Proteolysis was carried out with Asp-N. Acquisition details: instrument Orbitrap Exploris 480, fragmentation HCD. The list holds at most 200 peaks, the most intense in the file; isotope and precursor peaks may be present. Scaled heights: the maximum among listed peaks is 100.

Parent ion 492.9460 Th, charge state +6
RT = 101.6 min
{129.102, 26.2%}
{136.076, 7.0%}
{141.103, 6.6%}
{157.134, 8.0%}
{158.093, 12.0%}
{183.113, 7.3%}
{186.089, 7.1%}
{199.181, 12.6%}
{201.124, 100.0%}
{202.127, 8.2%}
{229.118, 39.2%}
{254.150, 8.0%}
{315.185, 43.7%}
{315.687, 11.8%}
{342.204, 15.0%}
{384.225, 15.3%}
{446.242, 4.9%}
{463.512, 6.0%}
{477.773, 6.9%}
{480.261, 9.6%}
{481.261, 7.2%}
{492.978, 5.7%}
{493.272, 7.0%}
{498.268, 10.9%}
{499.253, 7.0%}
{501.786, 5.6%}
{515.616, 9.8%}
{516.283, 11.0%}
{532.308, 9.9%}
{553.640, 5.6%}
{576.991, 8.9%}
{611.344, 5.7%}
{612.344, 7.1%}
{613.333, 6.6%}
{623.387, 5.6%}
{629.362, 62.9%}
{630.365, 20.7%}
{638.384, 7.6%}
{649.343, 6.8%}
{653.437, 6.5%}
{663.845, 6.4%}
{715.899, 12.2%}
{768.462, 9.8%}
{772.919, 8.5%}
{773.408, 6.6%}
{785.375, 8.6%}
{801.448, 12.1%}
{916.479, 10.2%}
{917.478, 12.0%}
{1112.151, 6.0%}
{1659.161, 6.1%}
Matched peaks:
Imm-Y: 136.08
int. NA-CO: 158.09
int. NA: 186.09
a2: 201.12
a2 13C: 202.13
b2: 229.12
y6^2+: 315.19
y6^2+ 13C: 315.69
b3: 342.20
int. PSAK: 384.23
int. PSAKN: 498.27
y13^3+: 515.62
y5: 532.31
y15^3+: 576.99
y6-H2O: 611.34
y6-NH3: 612.34
y6: 629.36
y6 13C: 630.37
b7: 768.46
y13^2+: 772.92
Match: DLILQKGITQNALDYMKKHIPSAKNL [0.90]
Mods: none
Theoretical neutral mass: 2951.6266 Da
Mass error: +1.9 ppm
Cleavages seen: 7 of 25
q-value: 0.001